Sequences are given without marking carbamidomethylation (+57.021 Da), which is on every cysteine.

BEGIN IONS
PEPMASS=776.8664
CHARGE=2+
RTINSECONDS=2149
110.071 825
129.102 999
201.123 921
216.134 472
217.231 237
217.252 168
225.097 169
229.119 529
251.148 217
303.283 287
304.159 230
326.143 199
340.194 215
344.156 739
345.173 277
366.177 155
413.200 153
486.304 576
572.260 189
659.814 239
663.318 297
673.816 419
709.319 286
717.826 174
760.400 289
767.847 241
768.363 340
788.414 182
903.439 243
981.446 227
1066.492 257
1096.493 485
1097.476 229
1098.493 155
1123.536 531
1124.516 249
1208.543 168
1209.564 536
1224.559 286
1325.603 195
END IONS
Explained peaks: y3 +HST 344.156; y5 +DI 572.260; y6 +H 709.319; y10 1208.543; b2 +SK 216.134; b3 +E 345.173; b8 981.446; b9 +D 1096.493; b10 +I 1209.564; b11^2+ +H 673.816; y3-H2O 326.143; p-H2O^2+ 767.847; p-NH3^2+ 768.363; int(LHD) 366.177; imm(H) 110.071
Putative peptide: SKEEQELHDIHST
Certainty: 0.98
Mods: none; Monoisotopic mass: 1551.7165 Da; Mass error: +1.1 ppm; Share of listed intensity explained: 41%; Bonds covered: 7 of 12; Organism: Homo sapiens; Measured neutral mass: 1551.718 Da; Order taken from the database: S1-K2, E4-L7, S12-T13

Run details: The sample under study is from Homo sapiens. Experimental condition: material: brain tissue; clinical group: idiopathic Parkinson's disease. The digest was prepared with trypsin. Fragmentation by HCD; spectra measured on Q Exactive HF.